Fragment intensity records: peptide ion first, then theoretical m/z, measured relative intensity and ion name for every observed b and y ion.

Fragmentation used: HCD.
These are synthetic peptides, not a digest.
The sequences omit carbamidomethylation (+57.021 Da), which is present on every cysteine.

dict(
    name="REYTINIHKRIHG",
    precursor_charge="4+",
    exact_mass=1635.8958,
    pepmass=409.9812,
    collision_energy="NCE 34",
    Mz=[213.0982, 275.6346, 286.1510, 305.6928, 326.1823, 374.2223, 430.7643, 449.2143, 482.2834, 487.7858, 544.3278, 550.2620, 594.8516, 610.3784, 663.3461, 747.4373, 777.3890, 860.5213, 974.5643],
    ab=[36, 3, 95, 3, 9, 100, 32, 88, 31, 70, 26, 100, 8, 71, 6, 67, 3, 7, 4],
    label=["y2", "b4^2", "b2", "y5^2", "y3", "y6^2", "y7^2", "b3", "y4", "y8^2", "y9^2", "b4", "y10^2", "y5", "b5", "y6", "b6", "y7", "y8"]
)

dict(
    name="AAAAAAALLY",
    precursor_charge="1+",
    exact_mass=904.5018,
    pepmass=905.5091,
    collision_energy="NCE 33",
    Mz=[143.0815, 182.0812, 214.1186, 285.1557, 295.1652, 356.1928, 408.2493, 427.2299, 498.2671, 611.3511, 724.4352],
    ab=[3, 1, 19, 39, 4, 62, 1, 100, 74, 25, 2],
    label=["b2", "y1", "b3", "b4", "y2", "b5", "y3", "b6", "b7", "b8", "b9"]
)

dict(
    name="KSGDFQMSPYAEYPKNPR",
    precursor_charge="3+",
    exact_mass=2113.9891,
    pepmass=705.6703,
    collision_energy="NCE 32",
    Mz=[137.0815, 175.1190, 216.1343, 257.6584, 272.1717, 306.1848, 332.1585, 386.2146, 387.7165, 388.1827, 397.6787, 441.1947, 452.2378, 487.7563, 489.7211, 514.3096, 569.2880, 571.2527, 606.7713, 611.3624, 617.8144, 661.3304, 663.3097, 671.2926, 726.8506, 774.4257, 790.8799, 794.3502, 865.3981, 881.3822, 903.4683, 922.4196, 950.4384, 974.5054, 993.9543, 1137.5687, 1141.4983, 1212.5354, 1234.6215, 1321.6536, 1341.5780, 1452.6940, 1504.6414],
    ab=[1, 4, 4, 1, 15, 26, 11, 10, 17, 6, 1, 7, 3, 9, 7, 10, 2, 2, 3, 100, 20, 10, 15, 1, 5, 34, 1, 11, 3, 25, 25, 1, 3, 25, 5, 10, 7, 5, 22, 8, 10, 3, 2],
    label=["b3^2", "y1", "b2", "y4^2", "y2", "y5^2", "b6^2", "y3", "y6^2", "b4", "b7^2", "b8^2", "y7^2", "y8^2", "b9^2", "y4", "y9^2", "b10^2", "b11^2", "y5", "y10^2", "y11^2", "b6", "b12^2", "y12^2", "y6", "y13^2", "b7", "b15^2", "b8", "y7", "b16^2", "y16^2", "y8", "y17^2", "y9", "b10", "b11", "y10", "y11", "b12", "y12", "b13"]
)

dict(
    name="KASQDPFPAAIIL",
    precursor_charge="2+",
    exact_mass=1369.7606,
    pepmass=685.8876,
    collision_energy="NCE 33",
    Mz=[132.1019, 200.1394, 245.1860, 287.1714, 314.1585, 358.2700, 387.6927, 415.2299, 436.2191, 471.7376, 507.2562, 530.2569, 563.7982, 627.3097, 774.3781, 871.4308, 942.4680, 1013.5051, 1126.5891, 1239.6732],
    ab=[5, 3, 77, 1, 1, 2, 4, 2, 41, 46, 53, 23, 5, 4, 51, 1, 20, 100, 68, 1],
    label=["y1", "b2", "y2", "b3", "b6^2", "y3", "b7^2", "b4", "b8^2", "b9^2", "b10^2", "b5", "b11^2", "b6", "b7", "b8", "b9", "b10", "b11", "b12"]
)

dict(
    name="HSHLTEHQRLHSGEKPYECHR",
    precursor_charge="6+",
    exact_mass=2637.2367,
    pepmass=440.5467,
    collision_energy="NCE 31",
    Mz=[175.1190, 181.5822, 225.0982, 236.6079, 287.7939, 312.1779, 362.1571, 376.1882, 382.6609, 421.5243, 431.1872, 459.5692, 472.2085, 550.6012, 588.2667, 593.2996, 599.6252, 601.2511, 631.7828, 645.3115, 764.3145, 861.3672],
    ab=[54, 29, 48, 22, 27, 35, 48, 16, 16, 17, 100, 10, 69, 19, 15, 12, 15, 61, 14, 16, 49, 51],
    label=["y1", "b3^2", "b2", "y3^2", "y6^3", "y2", "b3", "b9^3", "y5^2", "y10^3", "y6^2", "b11^3", "y3", "b14^3", "y9^2", "b15^3", "y14^3", "y4", "y10^2", "y15^3", "y5", "y6"]
)

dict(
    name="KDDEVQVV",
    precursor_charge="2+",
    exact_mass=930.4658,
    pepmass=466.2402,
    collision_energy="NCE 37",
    Mz=[118.0863, 217.1547, 244.1292, 359.1561, 488.1987, 587.2672, 688.3512, 715.3257],
    ab=[100, 40, 35, 26, 51, 43, 5, 10],
    label=["y1", "y2", "b2", "b3", "b4", "b5", "y6", "b6"]
)